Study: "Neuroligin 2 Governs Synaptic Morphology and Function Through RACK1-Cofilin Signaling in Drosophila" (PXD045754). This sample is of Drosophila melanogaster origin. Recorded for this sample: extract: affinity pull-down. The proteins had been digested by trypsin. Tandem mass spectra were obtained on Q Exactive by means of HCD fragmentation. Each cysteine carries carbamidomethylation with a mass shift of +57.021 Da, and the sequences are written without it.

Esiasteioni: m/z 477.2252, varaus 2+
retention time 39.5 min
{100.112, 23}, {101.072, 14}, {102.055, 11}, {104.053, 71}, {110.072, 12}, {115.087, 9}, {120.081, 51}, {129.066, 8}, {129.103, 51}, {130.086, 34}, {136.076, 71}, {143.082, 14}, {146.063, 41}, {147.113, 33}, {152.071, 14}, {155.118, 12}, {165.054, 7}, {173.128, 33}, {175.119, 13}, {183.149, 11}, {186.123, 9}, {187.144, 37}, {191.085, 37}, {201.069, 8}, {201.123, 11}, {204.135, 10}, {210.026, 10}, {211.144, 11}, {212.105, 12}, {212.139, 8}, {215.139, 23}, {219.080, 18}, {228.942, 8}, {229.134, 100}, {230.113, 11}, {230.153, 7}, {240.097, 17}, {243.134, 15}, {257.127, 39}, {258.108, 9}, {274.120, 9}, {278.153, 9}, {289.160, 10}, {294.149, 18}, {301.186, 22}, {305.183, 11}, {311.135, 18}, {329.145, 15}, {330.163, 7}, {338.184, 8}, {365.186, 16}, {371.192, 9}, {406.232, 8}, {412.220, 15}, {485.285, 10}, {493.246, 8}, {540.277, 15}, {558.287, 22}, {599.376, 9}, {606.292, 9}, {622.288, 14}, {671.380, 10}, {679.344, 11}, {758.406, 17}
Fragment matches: y1 +K at 147.113, y2 +M(+15.99) at 294.149, y3 +A at 365.186, y4 +Q at 493.246, y5 +E at 622.288, b2 +MS at 219.080, y1-18 at 129.103, y1-17 at 130.086, y3-64 at 301.186, y5-64 at 558.287, y7-64 at 758.406, b2-18 at 201.069, a2 at 191.085, EQA-18 internal at 311.135, EQA internal at 329.145, IEQ internal at 371.192, Q immonium at 101.072, E immonium at 102.055, M immonium at 104.053
Peptide candidates:
1. MSIEQAM(+15.99)K (99%)
Modified residues: oxidation on M7
Theoretical neutral mass: 952.4358 Da
Error: +0.1 ppm
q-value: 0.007
Order not fixed by the main ion series: M1-S2